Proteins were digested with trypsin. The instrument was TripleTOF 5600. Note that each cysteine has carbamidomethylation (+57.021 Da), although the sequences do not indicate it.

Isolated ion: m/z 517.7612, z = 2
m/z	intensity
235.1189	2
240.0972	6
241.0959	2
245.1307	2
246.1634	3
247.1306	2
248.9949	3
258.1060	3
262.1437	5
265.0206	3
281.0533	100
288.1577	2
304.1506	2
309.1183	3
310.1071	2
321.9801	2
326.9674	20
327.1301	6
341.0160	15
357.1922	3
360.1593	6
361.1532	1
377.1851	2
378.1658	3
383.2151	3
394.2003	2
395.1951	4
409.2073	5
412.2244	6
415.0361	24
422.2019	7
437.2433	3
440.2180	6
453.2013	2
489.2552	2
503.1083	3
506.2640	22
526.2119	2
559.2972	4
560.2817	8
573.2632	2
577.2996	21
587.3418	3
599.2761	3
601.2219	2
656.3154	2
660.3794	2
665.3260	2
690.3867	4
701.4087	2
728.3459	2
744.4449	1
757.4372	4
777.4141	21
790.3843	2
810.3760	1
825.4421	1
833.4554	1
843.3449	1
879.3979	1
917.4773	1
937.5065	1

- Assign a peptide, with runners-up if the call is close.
  EQSLAPFDK (confident)

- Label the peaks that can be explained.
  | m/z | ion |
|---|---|
| 240.0972 | b2-H2O |
| 258.1060 | b2 |
| 262.1437 | y2 |
| 327.1301 | b3-H2O |
| 360.1593 | int. PFD |
| 409.2073 | y3 |
| 440.2180 | b4-H2O |
| 506.2640 | y4 |
| 559.2972 | y5-H2O |
| 560.2817 | y5-NH3 |
| 577.2996 | y5 |
| 690.3867 | y6 |
| 777.4141 | y7 |

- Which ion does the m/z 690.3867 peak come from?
  The ion observed at m/z 690.3867 is y6. It represents the last 6 residues (LAPFDK), charge 1+.

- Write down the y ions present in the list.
  y2, y3, y4, y5, y6 and y7.

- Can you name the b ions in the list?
  b2.

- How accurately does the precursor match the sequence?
  From the calculated m/z, 517.7613, an error of -0.2 ppm follows.